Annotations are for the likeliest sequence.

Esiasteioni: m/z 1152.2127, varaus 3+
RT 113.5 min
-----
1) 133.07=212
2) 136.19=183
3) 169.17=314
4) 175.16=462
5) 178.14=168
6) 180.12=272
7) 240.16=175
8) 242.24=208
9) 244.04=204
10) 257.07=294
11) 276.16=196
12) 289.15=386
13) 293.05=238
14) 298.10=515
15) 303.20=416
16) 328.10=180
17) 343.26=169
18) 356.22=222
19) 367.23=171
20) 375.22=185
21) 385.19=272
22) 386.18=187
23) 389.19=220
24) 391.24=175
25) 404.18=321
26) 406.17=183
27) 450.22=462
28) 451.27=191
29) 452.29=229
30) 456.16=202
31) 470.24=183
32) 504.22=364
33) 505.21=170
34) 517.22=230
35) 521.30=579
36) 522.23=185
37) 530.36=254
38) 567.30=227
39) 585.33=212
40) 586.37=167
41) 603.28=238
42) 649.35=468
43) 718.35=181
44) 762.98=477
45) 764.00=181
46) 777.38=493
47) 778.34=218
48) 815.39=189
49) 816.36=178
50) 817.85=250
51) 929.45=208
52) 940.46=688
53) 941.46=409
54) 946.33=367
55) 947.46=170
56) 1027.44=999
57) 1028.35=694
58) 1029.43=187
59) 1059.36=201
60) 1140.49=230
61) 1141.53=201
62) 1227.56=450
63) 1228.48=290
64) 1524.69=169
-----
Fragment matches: 175.16 = y1, 303.20 = y2, 450.22 = y3, 521.30 = y4, 649.35 = y5, 777.38 = y6, 389.19 = y6^2+, 940.46 = y7, 1027.44 = y8, 1140.49 = y9, 1227.56 = y10, 1524.69 = y13, 762.98 = y13^2+, 375.22 = b3, 504.22 = b4, 603.28 = b5, 718.35 = b6, 946.33 = b8, 1059.36 = b9, 530.36 = b9^2+, 817.85 = y14-H2O^2+, 815.39 = b7-H2O, 929.45 = b8-NH3, 136.19 = Imm-Y, 451.27 = y3 iso1, 522.23 = y4 iso1, 778.34 = y6 iso1, 941.46 = y7 iso1, 947.46 = b8 iso1, 1028.35 = y8 iso1, 1141.53 = y9 iso1, 1228.48 = y10 iso1
Interpretation: LM[Oxidation]NEVDDLLQQVLDC[Carbamidomethyl]QPAESLSYQQAFQR
Confidence: 0.99
PTMs: oxidation on M2 and carbamidomethylation on C15
Calculated mass: 3453.6181 Da
Error: -0.5 ppm
Share of listed intensity explained: 61%
Order not fixed by the main ion series: L1-N3, D7-L8, Q10-Q16, P17-E19

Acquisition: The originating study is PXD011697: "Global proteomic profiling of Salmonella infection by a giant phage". The proteins were cleaved with trypsin. The mass spectrometer used for acquisition was Orbitrap Fusion Lumos. Expect fragment mass errors of up to 0.5 m/z.